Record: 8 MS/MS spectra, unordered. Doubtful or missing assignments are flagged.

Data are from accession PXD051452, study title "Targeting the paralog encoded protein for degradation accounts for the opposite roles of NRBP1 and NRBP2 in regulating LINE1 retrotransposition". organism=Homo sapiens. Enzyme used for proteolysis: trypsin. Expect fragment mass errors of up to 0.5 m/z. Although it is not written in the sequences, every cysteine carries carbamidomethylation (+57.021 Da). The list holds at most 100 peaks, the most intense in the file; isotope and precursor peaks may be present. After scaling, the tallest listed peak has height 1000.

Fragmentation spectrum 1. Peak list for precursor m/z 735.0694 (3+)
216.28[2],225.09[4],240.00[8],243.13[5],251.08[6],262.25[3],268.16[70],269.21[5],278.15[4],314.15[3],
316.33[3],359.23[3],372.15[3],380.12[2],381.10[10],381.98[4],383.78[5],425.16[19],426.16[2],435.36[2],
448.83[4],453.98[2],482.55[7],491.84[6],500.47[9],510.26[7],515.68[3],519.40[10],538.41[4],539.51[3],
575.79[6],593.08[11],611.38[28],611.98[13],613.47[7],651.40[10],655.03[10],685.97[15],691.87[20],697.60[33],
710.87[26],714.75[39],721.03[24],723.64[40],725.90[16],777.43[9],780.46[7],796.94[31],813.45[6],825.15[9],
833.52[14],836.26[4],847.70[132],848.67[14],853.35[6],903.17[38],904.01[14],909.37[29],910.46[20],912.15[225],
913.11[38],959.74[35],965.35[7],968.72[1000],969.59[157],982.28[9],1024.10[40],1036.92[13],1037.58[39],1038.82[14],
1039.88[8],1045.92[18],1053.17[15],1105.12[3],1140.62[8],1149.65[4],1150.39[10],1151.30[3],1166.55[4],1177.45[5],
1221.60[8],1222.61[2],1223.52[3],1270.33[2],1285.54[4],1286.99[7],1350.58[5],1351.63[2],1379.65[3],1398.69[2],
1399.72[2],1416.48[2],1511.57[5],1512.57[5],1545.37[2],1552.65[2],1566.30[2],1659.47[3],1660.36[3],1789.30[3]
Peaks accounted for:
* 909.37 = y7
* 1037.58 = y8 +K
* 796.94 = y13++
* 847.70 = y14++ +T
* 912.15 = y15++ +E
* 968.72 = y16++ +L
* 268.16 = b2 +[Delta:H(2)C(2)]-LQ
* 723.64 = y12-H2O++
* 903.17 = y15-H2O++
* 959.74 = y16-H2O++
* 910.46 = y7 iso1
Peptide candidates: {"[Delta:H(2)C(2)]-LQLETEIEALKEELLFMK": 0.80}

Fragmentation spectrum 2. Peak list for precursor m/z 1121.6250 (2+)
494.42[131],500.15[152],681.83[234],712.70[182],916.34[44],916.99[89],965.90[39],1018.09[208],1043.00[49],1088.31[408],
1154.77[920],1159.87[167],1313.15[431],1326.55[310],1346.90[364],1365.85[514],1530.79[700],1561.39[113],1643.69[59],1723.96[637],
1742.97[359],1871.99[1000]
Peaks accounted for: -
Peptide candidates: unknown

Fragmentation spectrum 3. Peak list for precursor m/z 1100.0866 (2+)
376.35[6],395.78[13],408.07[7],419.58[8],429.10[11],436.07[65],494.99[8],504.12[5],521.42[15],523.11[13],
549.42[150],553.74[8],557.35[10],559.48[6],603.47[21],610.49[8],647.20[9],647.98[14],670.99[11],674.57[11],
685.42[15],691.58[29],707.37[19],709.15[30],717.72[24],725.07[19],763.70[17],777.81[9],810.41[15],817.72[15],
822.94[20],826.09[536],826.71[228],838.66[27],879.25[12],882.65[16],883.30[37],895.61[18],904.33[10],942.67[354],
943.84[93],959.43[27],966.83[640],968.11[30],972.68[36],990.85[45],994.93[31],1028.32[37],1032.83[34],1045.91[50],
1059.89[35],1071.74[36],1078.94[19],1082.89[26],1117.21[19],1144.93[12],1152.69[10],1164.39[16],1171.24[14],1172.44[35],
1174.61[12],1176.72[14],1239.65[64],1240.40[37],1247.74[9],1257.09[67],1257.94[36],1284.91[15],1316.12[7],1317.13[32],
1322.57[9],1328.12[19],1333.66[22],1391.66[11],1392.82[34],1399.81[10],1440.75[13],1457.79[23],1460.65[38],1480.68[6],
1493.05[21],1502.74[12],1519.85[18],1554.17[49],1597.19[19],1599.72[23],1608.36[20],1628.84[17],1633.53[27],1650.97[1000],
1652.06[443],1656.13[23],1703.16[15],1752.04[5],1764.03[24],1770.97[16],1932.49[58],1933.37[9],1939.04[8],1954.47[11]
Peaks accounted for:
* 603.47 = y5
* 942.67 = y8 +PEL
* 1554.17 = y14
* 1650.97 = y15 +P
* 826.09 = y15++
* 1764.03 = y16 +L
* 966.83 = y18++ +PA
* 549.42 = b5
* 1071.74 = b10
* 1652.06 = y15 iso1
Peptide candidates: {"[Delta:H(2)C(2)]-LQPALPPEAQSVPELEEVAR": 0.90}

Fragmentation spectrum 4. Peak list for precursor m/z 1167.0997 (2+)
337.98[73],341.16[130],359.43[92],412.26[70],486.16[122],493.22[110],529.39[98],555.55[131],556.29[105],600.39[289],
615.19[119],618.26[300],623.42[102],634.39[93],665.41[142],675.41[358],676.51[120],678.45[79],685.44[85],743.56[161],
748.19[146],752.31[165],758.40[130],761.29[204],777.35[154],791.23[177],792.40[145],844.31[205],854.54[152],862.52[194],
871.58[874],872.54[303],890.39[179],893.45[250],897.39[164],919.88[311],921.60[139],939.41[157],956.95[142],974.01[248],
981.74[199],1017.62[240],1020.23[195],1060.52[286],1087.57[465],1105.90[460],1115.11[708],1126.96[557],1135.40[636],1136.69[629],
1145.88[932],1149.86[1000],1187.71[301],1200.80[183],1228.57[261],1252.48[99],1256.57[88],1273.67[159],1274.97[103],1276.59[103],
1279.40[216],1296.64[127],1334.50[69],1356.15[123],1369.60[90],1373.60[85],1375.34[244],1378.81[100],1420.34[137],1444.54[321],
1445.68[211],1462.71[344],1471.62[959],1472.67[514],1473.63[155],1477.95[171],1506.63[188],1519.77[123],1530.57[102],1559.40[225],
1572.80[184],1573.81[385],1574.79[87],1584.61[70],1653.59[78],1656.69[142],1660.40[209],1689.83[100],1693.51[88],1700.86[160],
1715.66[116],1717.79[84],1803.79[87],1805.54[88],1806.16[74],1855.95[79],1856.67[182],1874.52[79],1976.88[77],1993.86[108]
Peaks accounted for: -
Peptide candidates: no peptide assigned

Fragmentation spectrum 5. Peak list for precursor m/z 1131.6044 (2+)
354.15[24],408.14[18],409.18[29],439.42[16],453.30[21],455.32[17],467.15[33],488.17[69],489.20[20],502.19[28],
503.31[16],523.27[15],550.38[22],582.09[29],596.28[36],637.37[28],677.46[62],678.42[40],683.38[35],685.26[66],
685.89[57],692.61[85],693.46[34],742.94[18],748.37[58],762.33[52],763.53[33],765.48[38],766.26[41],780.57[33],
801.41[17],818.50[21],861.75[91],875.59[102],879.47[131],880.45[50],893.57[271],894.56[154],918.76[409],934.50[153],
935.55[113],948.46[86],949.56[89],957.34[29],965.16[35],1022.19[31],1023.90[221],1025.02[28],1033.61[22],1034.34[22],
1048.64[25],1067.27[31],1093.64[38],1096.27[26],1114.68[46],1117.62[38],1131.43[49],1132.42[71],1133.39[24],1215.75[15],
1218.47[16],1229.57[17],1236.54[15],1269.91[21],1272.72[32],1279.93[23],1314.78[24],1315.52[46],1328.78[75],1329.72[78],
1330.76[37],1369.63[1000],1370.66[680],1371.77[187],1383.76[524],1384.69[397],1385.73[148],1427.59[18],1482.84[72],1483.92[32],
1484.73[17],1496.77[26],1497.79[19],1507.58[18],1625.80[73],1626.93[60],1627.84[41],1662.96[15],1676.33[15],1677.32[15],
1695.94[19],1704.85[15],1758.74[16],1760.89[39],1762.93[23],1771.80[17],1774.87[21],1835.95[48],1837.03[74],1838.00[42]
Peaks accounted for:
* 488.17 = y4
* 934.50 = y8
* 1033.61 = y9 +V
* 1272.72 = y12 +PAA
* 1369.63 = y13 +P
* 1482.84 = y14 +I
* 1625.80 = y15 +E[Methyl]
* 1835.95 = y17 +PI
* 918.76 = y17++
* 1023.90 = y19++ +PI
* 1067.27 = y20++ +S
* 637.37 = b6
* 780.57 = b7 +E[Methyl]
* 893.57 = b8 +I
* 1328.78 = b13
* 1774.87 = b17
* 409.18 = b4-H2O
* 762.33 = b7-H2O
* 875.59 = b8-H2O
* 489.20 = y4 iso1
* 894.56 = b8 iso1
* 935.55 = y8 iso1
* 1329.72 = b13 iso1
* 1370.66 = y13 iso1
* 1483.92 = y14 iso1
* 1626.93 = y15 iso1
Peptide candidates: {"ESPIPIE[Methyl]IPPAAVPSYVPESR": 0.90}

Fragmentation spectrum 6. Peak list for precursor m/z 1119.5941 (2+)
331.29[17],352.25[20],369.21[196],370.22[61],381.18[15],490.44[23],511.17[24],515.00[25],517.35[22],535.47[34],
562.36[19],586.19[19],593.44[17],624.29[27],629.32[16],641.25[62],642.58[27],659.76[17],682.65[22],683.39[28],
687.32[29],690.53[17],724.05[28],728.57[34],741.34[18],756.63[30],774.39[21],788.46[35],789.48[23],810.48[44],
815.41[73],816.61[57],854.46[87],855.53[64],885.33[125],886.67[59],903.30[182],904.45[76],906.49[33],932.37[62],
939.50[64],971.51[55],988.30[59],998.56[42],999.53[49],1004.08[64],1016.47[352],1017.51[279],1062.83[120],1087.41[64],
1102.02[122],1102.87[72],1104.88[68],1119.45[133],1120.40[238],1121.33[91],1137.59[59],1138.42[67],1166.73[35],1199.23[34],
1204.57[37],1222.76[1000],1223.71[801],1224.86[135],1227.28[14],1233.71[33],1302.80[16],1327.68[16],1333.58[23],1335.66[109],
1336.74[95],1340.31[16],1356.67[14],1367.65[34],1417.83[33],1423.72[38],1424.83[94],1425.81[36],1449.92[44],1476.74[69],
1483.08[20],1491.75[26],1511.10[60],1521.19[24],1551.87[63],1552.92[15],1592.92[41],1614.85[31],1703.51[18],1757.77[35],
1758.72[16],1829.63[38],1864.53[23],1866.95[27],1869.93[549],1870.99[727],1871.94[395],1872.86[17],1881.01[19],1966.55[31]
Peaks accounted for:
* 369.21 = y3 +PPR
* 629.32 = y5 +FI
* 815.41 = y7 +SV
* 1222.76 = y11
* 1335.66 = y12 +L
* 1551.87 = y14 +SE
* 687.32 = b6
* 774.39 = b7 +S
* 903.30 = b8 +E
* 1016.47 = b9 +L
* 1423.72 = b13
* 1869.93 = b17
* 352.25 = y3-NH3
* 1204.57 = y11-H2O
* 885.33 = b8-H2O
* 998.56 = b9-H2O
* 370.22 = y3 iso1
* 904.45 = b8 iso1
* 1017.51 = b9 iso1
* 1223.71 = y11 iso1
* 1336.74 = y12 iso1
* 1552.92 = y14 iso1
* 1870.99 = b17 iso1
Peptide candidates: {"[Acetyl]-VSFPVDSELPPNVSVFIPPR": 0.90}

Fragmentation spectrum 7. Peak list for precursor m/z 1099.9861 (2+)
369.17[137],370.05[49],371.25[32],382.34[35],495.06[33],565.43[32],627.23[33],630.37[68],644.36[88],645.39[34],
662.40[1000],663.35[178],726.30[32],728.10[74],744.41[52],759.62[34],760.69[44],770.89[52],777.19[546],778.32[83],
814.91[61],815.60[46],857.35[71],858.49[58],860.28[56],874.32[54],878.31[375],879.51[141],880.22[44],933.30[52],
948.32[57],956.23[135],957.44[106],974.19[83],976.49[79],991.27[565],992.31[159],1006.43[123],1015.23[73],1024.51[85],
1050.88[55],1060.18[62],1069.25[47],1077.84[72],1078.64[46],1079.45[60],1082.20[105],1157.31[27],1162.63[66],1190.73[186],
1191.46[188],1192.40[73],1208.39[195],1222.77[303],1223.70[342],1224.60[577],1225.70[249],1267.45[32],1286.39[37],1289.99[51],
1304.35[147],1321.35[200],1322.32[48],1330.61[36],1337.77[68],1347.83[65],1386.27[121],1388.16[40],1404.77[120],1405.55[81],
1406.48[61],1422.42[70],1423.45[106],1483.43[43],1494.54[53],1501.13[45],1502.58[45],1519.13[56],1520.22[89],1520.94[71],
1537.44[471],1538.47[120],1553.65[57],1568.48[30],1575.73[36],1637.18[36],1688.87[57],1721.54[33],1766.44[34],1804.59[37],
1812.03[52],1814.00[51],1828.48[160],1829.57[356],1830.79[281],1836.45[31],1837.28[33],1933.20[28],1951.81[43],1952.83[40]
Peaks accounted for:
* 662.40 = y6
* 777.19 = y7 +D
* 878.31 = y8 +T
* 991.27 = y9 +L
* 1494.54 = y13
* 1208.39 = b10
* 1321.35 = b11 +L
* 1422.42 = b12 +T
* 1537.44 = b13 +D
* 1721.54 = b15 +PS
* 1951.81 = b17 +DD
* 860.28 = y8-H2O
* 974.19 = y9-NH3
* 1330.61 = y12-NH3
* 948.32 = b8-H2O
* 1191.46 = b10-NH3
* 1304.35 = b11-NH3
* 663.35 = y6 iso1
* 778.32 = y7 iso1
* 992.31 = y9 iso1
* 1192.40 = b10-NH3 iso1
* 1322.32 = b11 iso1
* 1538.47 = b13 iso1
* 1952.83 = b17 iso1
Peptide candidates: {"GLFDE[Methyl]EM[Oxidation]NEILTDPSDDTK": 0.40, "GLFDEE[Methyl]M[Oxidation]NEILTDPSDDTK": 0.40, "GLFD[Methyl]EEM[Oxidation]NEILTDPSDDTK": 0.10}
These differ only in where the modification sits.

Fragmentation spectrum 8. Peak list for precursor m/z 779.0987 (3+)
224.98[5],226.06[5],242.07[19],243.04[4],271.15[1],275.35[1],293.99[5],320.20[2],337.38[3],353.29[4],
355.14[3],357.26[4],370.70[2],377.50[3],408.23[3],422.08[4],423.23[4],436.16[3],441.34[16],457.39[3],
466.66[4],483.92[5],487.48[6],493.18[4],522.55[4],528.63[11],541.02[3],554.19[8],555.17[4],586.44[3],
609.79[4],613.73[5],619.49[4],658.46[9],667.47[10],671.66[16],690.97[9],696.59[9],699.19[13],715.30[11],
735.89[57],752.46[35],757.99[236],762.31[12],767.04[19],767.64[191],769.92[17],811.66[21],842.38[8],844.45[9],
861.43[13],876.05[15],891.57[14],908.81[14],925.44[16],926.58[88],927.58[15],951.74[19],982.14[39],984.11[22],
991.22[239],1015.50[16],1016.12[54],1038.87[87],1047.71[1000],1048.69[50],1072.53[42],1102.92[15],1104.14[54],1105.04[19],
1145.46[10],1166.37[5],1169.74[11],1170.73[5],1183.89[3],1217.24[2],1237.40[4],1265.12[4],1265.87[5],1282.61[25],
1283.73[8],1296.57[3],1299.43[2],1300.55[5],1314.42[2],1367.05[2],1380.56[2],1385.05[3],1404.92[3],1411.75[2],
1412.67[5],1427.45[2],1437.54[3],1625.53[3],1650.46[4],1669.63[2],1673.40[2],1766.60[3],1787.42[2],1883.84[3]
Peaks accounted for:
* 811.66 = y13++
* 926.58 = y15++ +TE
* 991.22 = y16++ +E
* 1047.71 = y17++ +L
* 1282.61 = b11
* 982.14 = y16-H2O++
* 1038.87 = y17-H2O++
* 1283.73 = b11 iso1
Peptide candidates: {"LQLETEIE[Methyl]ALKEELLFM[Oxidation]KK": 0.15, "LQLETEIEALKEE[Methyl]LLFM[Oxidation]KK": 0.10, "LQLETEIEALKE[Methyl]ELLFM[Oxidation]KK": 0.05}
These differ only in where the modification sits.